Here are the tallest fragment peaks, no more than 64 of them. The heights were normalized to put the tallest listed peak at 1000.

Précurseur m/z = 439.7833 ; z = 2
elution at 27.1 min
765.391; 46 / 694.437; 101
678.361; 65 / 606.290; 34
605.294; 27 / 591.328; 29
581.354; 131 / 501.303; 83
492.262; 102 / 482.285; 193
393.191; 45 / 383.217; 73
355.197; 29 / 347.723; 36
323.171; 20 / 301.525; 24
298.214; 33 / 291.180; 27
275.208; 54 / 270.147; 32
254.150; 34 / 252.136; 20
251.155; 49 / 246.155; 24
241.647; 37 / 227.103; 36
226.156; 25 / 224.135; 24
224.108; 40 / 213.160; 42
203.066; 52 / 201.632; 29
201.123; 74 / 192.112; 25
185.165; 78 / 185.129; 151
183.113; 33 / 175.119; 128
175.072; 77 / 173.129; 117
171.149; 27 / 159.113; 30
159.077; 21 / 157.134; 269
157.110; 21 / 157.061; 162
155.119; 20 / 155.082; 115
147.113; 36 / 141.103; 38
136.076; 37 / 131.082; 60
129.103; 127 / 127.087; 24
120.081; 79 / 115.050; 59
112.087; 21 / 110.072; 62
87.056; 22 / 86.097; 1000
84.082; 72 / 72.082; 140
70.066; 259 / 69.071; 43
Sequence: AIIVVHAR
Probability correct: 0.99
Chemical formula: C40H71N13O9; Backbone bonds with an ion: 6 of 7; Neutral mass: 877.552 Da
Assignments: Imm-V 72.082 | Imm-L/I 86.097 | Imm-H 110.072 | Imm-R-NH3 112.087 | y1-H2O 157.110 | a2 157.134 | y1 175.119 | b2 185.129 | int(IV-CO) 185.165 | int(IV) 213.160 | y4++ 241.647 | y2 246.155 | y5++ 291.180 | b3 298.214 | y6++ 347.723 | y3 383.217 | y4 482.285 | y5 581.354 | y6 694.437

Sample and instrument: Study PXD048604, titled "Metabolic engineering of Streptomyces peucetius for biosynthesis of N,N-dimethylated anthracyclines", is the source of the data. In terms of species, the sample is from Streptomyces peucetius subsp. caesius. The proteins had been digested by trypsin. The measurements used Q Exactive HF as the mass spectrometer and HCD for fragmentation.